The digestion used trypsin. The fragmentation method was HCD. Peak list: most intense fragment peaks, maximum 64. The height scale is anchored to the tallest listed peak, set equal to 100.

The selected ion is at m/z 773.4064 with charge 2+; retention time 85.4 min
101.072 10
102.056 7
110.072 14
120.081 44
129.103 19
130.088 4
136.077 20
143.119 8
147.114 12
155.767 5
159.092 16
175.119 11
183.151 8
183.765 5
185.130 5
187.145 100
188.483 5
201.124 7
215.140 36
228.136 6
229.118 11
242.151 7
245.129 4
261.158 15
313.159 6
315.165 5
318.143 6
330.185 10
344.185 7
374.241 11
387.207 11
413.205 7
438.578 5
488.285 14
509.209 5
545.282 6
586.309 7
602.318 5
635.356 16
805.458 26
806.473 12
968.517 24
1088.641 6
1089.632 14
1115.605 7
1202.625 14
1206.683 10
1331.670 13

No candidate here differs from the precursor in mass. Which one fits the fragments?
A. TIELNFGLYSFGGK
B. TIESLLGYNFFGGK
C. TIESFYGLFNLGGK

Candidate C. How many b and y ions match? 7 for A, 7 for B and 12 for C.

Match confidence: 0.99
Matched peaks:
| m/z | ion |
|---|---|
| 147.114 | y1 |
| 261.158 | y3 |
| 374.241 | y4 |
| 488.285 | y5 |
| 635.356 | y6 |
| 805.458 | y8 |
| 968.517 | y9 |
| 1115.605 | y10 |
| 1202.625 | y11 |
| 1331.670 | y12 |
| 215.140 | b2 |
| 344.185 | b3 |
| 129.103 | y1-H2O |
| 130.088 | y1-NH3 |
| 413.205 | b4-H2O |
| 187.145 | a2 |
| 228.136 | NL internal |
| 102.056 | immonium E |
| 120.081 | immonium F |
| 136.077 | immonium Y |